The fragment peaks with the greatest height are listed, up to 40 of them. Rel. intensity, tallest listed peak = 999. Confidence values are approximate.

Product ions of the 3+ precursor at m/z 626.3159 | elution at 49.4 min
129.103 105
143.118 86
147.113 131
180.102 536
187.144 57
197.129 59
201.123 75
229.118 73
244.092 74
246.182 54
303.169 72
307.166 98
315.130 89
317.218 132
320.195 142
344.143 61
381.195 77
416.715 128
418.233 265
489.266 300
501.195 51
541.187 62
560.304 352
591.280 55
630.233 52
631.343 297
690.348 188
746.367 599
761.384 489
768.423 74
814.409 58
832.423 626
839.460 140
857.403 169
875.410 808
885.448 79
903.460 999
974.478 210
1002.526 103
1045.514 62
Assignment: KVM(+15.99)DTVAAAVEDAAGDAVK
How sure: confident, 99%
Alternatives: none found
Chemical formula: C78H133N21O30S; Error: +0.6 ppm; Measured neutral mass: 1875.926 Da
Ion assignments:
| m/z | ion |
|---|---|
| 903.460 | b9 |
| 875.410 | y9 |
| 832.423 | b8 |
| 746.367 | y8 |
| 761.384 | b7 |
| 560.304 | y6 |
| 489.266 | y5 |
| 631.343 | y7 |
| 974.478 | y10 |
| 690.348 | b6 |
| 857.403 | y9-H2O |
| 839.460 | b9-CH4SO |
| 317.218 | y3 |
| 147.113 | y1 |
| 416.715 | b8^2+ |
| 129.103 | y1-H2O |
| 1002.526 | b10 |
| 307.166 | y7-H2O^2+ |
| 315.130 | DAAG internal |
| 885.448 | b9-H2O |
| 381.195 | b7^2+ |
| 201.123 | TV internal |
| 768.423 | b8-CH4SO |
| 244.092 | AGD internal |
| 229.118 | VE internal |
| 1045.514 | y11 |
| 344.143 | VED internal |
| 814.409 | b8-H2O |
| 591.280 | b5 |
| 246.182 | y2 |

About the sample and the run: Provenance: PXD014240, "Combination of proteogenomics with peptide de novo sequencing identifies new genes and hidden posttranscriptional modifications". The sample derives from Sordaria macrospora. Sample conditions: strain: R19027 (wild type); genotype: wild type; genome: PRJNA391581; material: mycelium; time: 7 days; medium: BMM liquid medium; method: trypsin digestion, pH 8. The protein sample was treated with trypsin for digestion.